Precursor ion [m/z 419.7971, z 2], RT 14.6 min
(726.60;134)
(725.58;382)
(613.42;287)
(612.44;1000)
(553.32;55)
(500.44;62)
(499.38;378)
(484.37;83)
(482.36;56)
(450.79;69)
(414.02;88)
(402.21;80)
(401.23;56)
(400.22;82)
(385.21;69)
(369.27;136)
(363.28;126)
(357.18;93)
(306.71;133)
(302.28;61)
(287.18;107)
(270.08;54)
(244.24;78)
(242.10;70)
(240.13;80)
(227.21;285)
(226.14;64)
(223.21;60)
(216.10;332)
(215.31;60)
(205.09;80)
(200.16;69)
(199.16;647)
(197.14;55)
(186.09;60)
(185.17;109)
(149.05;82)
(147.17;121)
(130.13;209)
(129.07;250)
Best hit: ILIVRPK [0.99]
Modifications: none; Calculated mass: 837.5800 Da; Mass error: -0.4 ppm; Share of listed intensity explained: 65%; Bonds covered: 6 of 6; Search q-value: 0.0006; Protein's organism: Ruminiclostridium cellulolyticum; Observed mass: 837.580 Da; Order taken from the database: none
Explained peaks: y1 = 147.17, y2 = 244.24, y3 = 400.22, y4 = 499.38, y5 = 612.44, y5^2 = 306.71, y6 = 725.58, y6^2 = 363.28, b2 = 227.21, y1-18 = 129.07, y2-18 = 226.14, y4-17 = 482.36, a2 = 199.16, y4 M+1 = 500.44, y5 M+1 = 613.42, y6 M+1 = 726.60

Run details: Sample details: organism: Ruminiclostridium cellulolyticum + Desulfovibrio vulgaris + Methanospirillum hungatei + Methanosaeta concilii; strain: H10 + Hildenborough + JF-1 + GP6; material: cells (quad-culture cell pellet); medium: modified VM medium with 10 g/L cellulose. Cleavage enzyme: trypsin. Acquisition: HCD on LTQ Orbitrap Elite. Fragments were measured at unit resolution, so match them within 0.5 m/z.